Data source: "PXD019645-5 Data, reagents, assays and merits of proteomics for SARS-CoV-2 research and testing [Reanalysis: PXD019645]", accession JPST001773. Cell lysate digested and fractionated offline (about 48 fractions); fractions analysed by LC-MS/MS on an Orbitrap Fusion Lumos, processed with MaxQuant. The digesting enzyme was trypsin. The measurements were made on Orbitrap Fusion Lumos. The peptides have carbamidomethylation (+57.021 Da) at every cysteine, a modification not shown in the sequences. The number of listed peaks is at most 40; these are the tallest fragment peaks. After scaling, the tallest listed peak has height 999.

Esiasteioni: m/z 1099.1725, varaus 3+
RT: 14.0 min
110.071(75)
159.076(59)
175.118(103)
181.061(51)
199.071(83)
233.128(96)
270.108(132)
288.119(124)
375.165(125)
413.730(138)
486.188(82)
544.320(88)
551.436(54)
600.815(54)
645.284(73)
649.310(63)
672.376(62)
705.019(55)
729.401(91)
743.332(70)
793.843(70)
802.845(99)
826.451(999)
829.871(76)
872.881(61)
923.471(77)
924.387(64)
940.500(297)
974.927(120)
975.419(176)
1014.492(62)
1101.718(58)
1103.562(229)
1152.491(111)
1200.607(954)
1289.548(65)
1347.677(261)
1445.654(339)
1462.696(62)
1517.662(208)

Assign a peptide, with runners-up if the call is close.
[Acetyl]-SSATDPWHLDHLDSASADFPYNPGQGQAIR
Confidence in the match: 0.99

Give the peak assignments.
110.071 (imm(H)), 159.076 (internal SA), 175.118 (y1), 199.071 (b2-H2O), 270.108 (b3-H2O), 288.119 (b3), 375.165 (internal PYN), 413.730 (y8++), 486.188 (b5-H2O), 544.320 (y5), 600.815 (y11++), 645.284 (b11++), 649.310 (internal PWHLD), 672.376 (y6), 729.401 (y7), 793.843 (b14-H2O++), 802.845 (b14++), 826.451 (y8), 872.881 (b16-H2O++), 923.471 (y9-NH3), 924.387 (b8), 940.500 (y9), 974.927 (b18++), 1103.562 (y10), 1152.491 (b10), 1200.607 (y11), 1289.548 (b11), 1347.677 (y12), 1445.654 (y13-NH3), 1462.696 (y13), 1517.662 (b13)

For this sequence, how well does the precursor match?
The calculated m/z equals 1099.1728; accordingly, the error equals -0.3 ppm.